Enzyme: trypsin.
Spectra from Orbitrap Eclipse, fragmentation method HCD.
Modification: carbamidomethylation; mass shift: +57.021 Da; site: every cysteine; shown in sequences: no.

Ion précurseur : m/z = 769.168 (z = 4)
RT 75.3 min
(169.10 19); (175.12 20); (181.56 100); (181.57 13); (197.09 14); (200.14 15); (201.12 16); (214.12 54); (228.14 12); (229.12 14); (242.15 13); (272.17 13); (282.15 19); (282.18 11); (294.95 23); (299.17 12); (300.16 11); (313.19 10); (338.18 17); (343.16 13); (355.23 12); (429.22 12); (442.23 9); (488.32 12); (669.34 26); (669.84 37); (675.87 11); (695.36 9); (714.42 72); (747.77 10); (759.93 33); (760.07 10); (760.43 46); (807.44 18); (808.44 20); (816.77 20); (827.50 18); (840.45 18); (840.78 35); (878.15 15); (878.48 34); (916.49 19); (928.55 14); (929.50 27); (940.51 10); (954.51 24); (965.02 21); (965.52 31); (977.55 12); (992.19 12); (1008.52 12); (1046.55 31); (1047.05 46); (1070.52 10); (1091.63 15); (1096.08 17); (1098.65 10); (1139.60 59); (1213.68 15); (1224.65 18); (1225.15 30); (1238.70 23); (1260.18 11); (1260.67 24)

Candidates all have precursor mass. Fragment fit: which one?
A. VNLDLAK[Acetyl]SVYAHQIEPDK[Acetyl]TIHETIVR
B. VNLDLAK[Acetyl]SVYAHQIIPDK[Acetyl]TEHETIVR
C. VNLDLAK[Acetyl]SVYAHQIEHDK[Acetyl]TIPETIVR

Option C. Matched b and y ions: 18 for A, 17 for B and 22 for C.

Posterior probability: 0.90
Ions assigned:
ion	m/z
y1	175.12
b2-NH3	197.09
internal-NL-CO	200.14
internal-LD-CO	201.12
b2	214.12
internal-NL	228.14
internal-LD	229.12
internal-AK[Acetyl]	242.15
internal-DLA	300.16
internal-NLD	343.16
internal-LAK[Acetyl]	355.23
b4	442.23
y4	488.32
y11^2	675.87
y6	714.42
y19^3	760.07
y20^3	816.77
y7	827.50
y21^3	840.45
y21^3+i	840.78
y22^3	878.15
y22^3+i	878.48
y23^3	916.49
y8	928.55
y15^2	929.50
y16^2	965.02
y16^2+i	965.52
y25^3	992.19
y17^2	1046.55
y17^2+i	1047.05
y18^2	1096.08
y9	1098.65
y19^2	1139.60
y10	1213.68
y20^2	1224.65
y20^2+i	1225.15